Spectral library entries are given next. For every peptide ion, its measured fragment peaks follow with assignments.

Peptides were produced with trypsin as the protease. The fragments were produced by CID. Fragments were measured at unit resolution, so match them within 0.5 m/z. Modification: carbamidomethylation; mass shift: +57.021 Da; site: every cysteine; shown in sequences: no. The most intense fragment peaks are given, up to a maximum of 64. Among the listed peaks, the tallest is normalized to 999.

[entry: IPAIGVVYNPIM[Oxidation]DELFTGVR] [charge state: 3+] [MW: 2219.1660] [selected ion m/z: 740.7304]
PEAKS
> 821.38 : 999 [y7 or b15(2+)]
> 579.10 : 963 [y5]
> 927.18 : 835 [b9]
> 764.81 : 809 [b14(2+)]
> 1023.39 : 733 [b19(2+)]
> 964.96 : 647 [b18-18(2+)]
> 928.18 : 643
> 569.35 : 622 [b11(2+)]
> 1083.11 : 599 [y9]
> 280.98 : 559
> 822.26 : 536
> 432.05 : 534 [y4]
> 945.30 : 532 [b17(2+)]
> 331.05 : 504 [y3]
> 692.18 : 502 [y6]
> 555.19 : 489
> 946.13 : 485
> 895.13 : 485 [b16(2+)]
> 724.05 : 463
> 1084.18 : 462 [y9 M+1]
> 642.73 : 446 [b12(2+)]
> 936.19 : 435 [y8]
> 647.10 : 385 [y11(2+)]
> 835.21 : 367 [y14(2+)]
> 542.22 : 336 [y9(2+)]
> 648.10 : 335
> 502.81 : 330
> 575.11 : 312
> 580.07 : 307 [y5 M+1]
> 428.99 : 296
> 1024.17 : 293
> 869.88 : 292
> 551.11 : 288 [b6]
> 512.45 : 286 [b10(2+)]
> 693.22 : 280 [y6 M+1]
> 725.96 : 276
> 729.26 : 270
> 513.20 : 264
> 555.83 : 263
> 965.89 : 253
> 937.17 : 253 [y8 M+1]
> 929.19 : 250
> 728.52 : 245
> 1019.00 : 243
> 1085.23 : 242
> 765.60 : 231
> 813.24 : 227 [b8]
> 723.08 : 219
> 719.55 : 213
> 898.33 : 206
> 650.14 : 205 [b7]
> 725.01 : 198
> 701.56 : 196
> 1137.38 : 192 [b11]
> 868.90 : 190
> 894.44 : 189
> 895.99 : 188
> 838.48 : 185
> 585.77 : 184
> 931.48 : 178
> 1025.00 : 177
> 720.36 : 175
> 704.14 : 171 [y12(2+)]
> 897.47 : 168
Assignment confidence: 99%

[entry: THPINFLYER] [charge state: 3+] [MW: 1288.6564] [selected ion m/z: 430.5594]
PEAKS
> 412.25 : 999 [b7(2+)]
> 467.02 : 742 [y3]
> 544.26 : 249
> 468.06 : 212 [y3 M+1]
> 398.17 : 181
> 355.62 : 173
> 374.23 : 145
> 710.12 : 130 [b6]
> 413.20 : 129
> 421.13 : 113 [y6(2+) or a4]
> 403.49 : 100 [b7-18(2+) or b7-17(2+)]
> 424.48 : 93 [p-18(3+)]
> 341.85 : 87
> 290.66 : 85 [y4(2+)]
> 493.84 : 84 [b8(2+)]
> 711.13 : 70 [b6 M+1]
> 580.10 : 68 [y4]
> 535.39 : 65
> 479.88 : 60
> 414.81 : 59
> 422.44 : 57
> 419.11 : 51
> 234.19 : 49
> 173.04 : 47
> 545.22 : 47
> 389.64 : 47
> 563.10 : 47
> 469.10 : 45
> 581.12 : 43
> 356.91 : 42
> 304.08 : 42 [y2]
> 364.17 : 42 [y5(2+)]
> 404.22 : 42
> 375.09 : 40
> 201.04 : 38
> 399.07 : 36
> 480.81 : 35
> 342.83 : 34
> 363.14 : 34
> 340.95 : 32
> 522.14 : 32
> 484.92 : 30
> 712.13 : 30
> 618.20 : 28
> 315.04 : 28
> 415.56 : 24
> 377.10 : 23
> 823.18 : 23
> 320.99 : 22
> 316.83 : 22
> 413.99 : 22
> 407.58 : 22
> 650.07 : 20
> 631.07 : 20
> 229.09 : 20
> 416.46 : 20
> 727.15 : 18 [y5]
> 478.75 : 18
> 411.30 : 17
> 476.21 : 17
> 408.67 : 17
> 471.89 : 16
> 391.51 : 16
> 517.82 : 16
Assignment confidence: 95%

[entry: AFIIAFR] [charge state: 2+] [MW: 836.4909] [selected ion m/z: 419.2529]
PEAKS
> 619.19 : 999 [y5]
> 506.16 : 909 [y4]
> 332.07 : 550 [b3]
> 218.99 : 528 [b2]
> 669.09 : 425
> 393.05 : 422 [y3]
> 620.14 : 402 [y5 M+1]
> 191.07 : 353 [a2]
> 310.25 : 320 [y5(2+)]
> 507.17 : 313 [y4 M+1]
> 445.10 : 247 [b4]
> 322.12 : 178 [y2]
> 516.08 : 158 [b5]
> 394.06 : 130 [y3 M+1]
> 219.97 : 114
> 333.05 : 109
> 287.11 : 108
> 275.01 : 100
> 522.08 : 94
> 143.09 : 88
> 621.09 : 79
> 670.14 : 78
> 446.07 : 74 [b4 M+1]
> 171.06 : 69
> 410.20 : 69
> 335.11 : 66
> 413.05 : 62
> 292.98 : 59
> 148.92 : 59
> 323.11 : 59
> 120.03 : 58 [immonium F]
> 411.22 : 57
> 127.09 : 57
> 440.13 : 54
> 192.03 : 50
> 375.21 : 48
> 517.10 : 47 [b5 M+1]
> 383.89 : 45
> 508.19 : 42
> 359.04 : 40
> 344.98 : 38
> 318.07 : 38
> 407.32 : 36
> 408.98 : 33
> 400.99 : 31
> 401.95 : 28
> 663.14 : 27 [b6]
> 272.94 : 27
> 274.16 : 27
> 262.17 : 25
> 334.05 : 24
> 402.90 : 24
> 575.09 : 23
> 447.07 : 22
> 578.21 : 22
> 384.87 : 21
> 288.13 : 21
> 389.01 : 18
> 449.01 : 18
> 174.97 : 18 [y1]
> 528.27 : 17
> 400.22 : 16
> 576.11 : 16
> 404.84 : 16
Assignment confidence: 99%

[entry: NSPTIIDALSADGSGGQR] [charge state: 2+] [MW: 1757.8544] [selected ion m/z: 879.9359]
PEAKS
> 779.50 : 999 [y16(2+)]
> 834.18 : 706 [y9]
> 826.20 : 517
> 861.48 : 514
> 816.21 : 512
> 847.85 : 468
> 731.91 : 405
> 1133.22 : 380 [y12]
> 1135.39 : 358
> 581.19 : 351
> 827.14 : 346
> 839.37 : 335
> 561.09 : 331 [y6]
> 835.17 : 330 [y9 M+1]
> 1246.19 : 324
> 1136.28 : 298
> 852.70 : 267
> 844.03 : 260
> 936.30 : 260
> 859.89 : 258
> 947.20 : 256 [y10]
> 862.27 : 248
> 772.79 : 246
> 864.49 : 242
> 925.27 : 238 [b9]
> 844.78 : 232
> 748.18 : 215
> 908.30 : 210 [b9-17]
> 652.06 : 209
> 794.92 : 208
> 796.07 : 203
> 840.18 : 199
> 1177.31 : 191
> 932.08 : 190
> 676.15 : 188 [y7]
> 609.07 : 187 [b6-17]
> 495.28 : 186
> 1247.30 : 184
> 833.22 : 184
> 909.09 : 178
> 926.22 : 175 [b9 M+1]
> 1134.20 : 173 [y12 M+1]
> 822.30 : 169
> 867.88 : 164
> 1137.21 : 161
> 831.60 : 157
> 747.05 : 157 [y8]
> 937.21 : 156
> 870.58 : 153 [p-18(2+)]
> 828.19 : 151
> 749.71 : 147
> 868.88 : 146
> 678.39 : 142
> 770.46 : 138
> 863.07 : 136
> 857.88 : 135
> 780.23 : 135
> 807.92 : 135
> 995.26 : 134 [b10-17]
> 823.26 : 132
> 1198.37 : 130 [b12]
> 866.78 : 129
> 927.65 : 129
> 948.06 : 128 [y10 M+1]
Assignment confidence: 99%